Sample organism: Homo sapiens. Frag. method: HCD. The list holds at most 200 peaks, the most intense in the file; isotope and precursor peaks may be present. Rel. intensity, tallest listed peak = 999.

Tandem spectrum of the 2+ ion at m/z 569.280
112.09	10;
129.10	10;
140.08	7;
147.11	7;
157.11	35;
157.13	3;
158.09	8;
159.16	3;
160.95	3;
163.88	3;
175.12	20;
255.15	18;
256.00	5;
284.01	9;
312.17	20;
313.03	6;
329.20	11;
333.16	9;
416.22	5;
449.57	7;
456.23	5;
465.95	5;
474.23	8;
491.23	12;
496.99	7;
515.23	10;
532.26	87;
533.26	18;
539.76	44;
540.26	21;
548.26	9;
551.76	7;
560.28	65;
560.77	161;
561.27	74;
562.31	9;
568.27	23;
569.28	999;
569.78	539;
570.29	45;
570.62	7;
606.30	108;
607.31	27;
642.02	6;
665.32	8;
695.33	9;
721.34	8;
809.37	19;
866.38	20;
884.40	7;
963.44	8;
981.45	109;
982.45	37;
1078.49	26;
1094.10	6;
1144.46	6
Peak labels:
mz,ion
175.12,y1
329.20,y3
606.30,y5
721.34,y6
884.40,y7
981.45,y8
491.23,y8++
532.26,b4
695.33,b5
809.37,b6
866.38,b7
963.44,b8
157.11,y1-H2O
158.09,y1-NH3
255.15,y2-NH3
312.17,y3-NH3
515.23,b4-NH3
560.28,prec-H2O++
560.77,prec-NH3++
569.28,prec++
112.09,Imm-R-NH3
533.26,b4 M+1
561.27,prec-NH3++ M+1
569.78,prec++ M+1
570.29,prec++ M+2
607.31,y5 M+1
982.45,y8 M+1
Candidate peptides:
* RPYDYNGPR: 99%
Share of listed intensity explained: 90% | Bonds covered: 8 of 8 | From protein: Protein disulfide-isomerase A4 (PDIA4, P13667) | Protein's organism: Homo sapiens | Observed mass: 1136.545 Da | Order not fixed by the main ion series: none